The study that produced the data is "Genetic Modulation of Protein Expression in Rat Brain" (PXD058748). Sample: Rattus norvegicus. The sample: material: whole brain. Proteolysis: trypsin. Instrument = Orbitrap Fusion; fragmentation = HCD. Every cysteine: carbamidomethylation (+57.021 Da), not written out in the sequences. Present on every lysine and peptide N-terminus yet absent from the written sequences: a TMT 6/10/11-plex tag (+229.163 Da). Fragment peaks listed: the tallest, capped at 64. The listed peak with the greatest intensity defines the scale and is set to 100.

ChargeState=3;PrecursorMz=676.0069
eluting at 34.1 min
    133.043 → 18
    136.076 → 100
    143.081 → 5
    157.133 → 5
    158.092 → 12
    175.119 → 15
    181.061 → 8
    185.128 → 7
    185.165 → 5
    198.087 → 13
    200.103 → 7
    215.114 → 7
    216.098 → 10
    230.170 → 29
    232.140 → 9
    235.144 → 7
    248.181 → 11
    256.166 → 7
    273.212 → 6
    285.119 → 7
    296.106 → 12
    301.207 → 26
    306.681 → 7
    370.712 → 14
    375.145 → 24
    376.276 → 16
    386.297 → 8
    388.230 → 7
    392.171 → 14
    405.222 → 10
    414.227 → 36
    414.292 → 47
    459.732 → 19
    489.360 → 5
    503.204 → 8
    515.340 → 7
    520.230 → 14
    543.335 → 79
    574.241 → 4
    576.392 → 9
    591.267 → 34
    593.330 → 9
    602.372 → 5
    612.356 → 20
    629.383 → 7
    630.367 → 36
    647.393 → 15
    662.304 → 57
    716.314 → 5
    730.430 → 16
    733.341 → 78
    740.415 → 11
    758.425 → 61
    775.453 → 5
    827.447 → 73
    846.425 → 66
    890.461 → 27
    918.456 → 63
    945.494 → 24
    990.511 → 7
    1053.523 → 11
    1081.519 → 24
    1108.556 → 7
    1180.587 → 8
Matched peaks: {"C(cam) immonium": 133.043, "Y immonium": 136.076, "internal AA": 143.081, "internal IA-CO": 157.133, "y1-NH3": 158.092, "y1": 175.119, "internal IA": 185.128, "internal SQ-H2O": 198.087, "internal AQ": 200.103, "y2-NH3": 215.114, "internal SQ": 216.098, "whole tag": 230.170, "y2": 232.140, "internal IAA": 256.166, "a1": 273.212, "b1": 301.207, "y3-NH3": 375.145, "a2": 386.297, "y3": 392.171, "b2": 414.292, "y4-NH3": 503.204, "a3": 515.340, "y4": 520.230, "b3": 543.335, "y5-NH3": 574.241, "y5": 591.267, "a4": 602.372, "b4-H2O": 612.356, "b4": 630.367, "y6": 662.304, "y7-NH3": 716.314, "a5": 730.430, "y7": 733.341, "b5-H2O": 740.415, "b5": 758.425, "y8": 846.425, "a6": 890.461, "b6": 918.456, "y9": 945.494, "a7": 1053.523, "b7": 1081.519, "y10": 1108.556, "b8": 1180.587}
Proposed peptide: AIESQCYVIAAAQCGR (0.99)
Modified residues: only the fixed ones | Elemental formula: C82[13C]4H141N24[15N]O27S2 | Monoisotopic mass: 2024.9975 Da | Precursor error: +0.7 ppm | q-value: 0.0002 | Protein: Deaminated glutathione amidase (Nit1, Q7TQ94) | Position in protein: 247-262 | Species: Rattus norvegicus | Measured neutral mass: 2024.999 Da | Order not fixed by the main ion series: none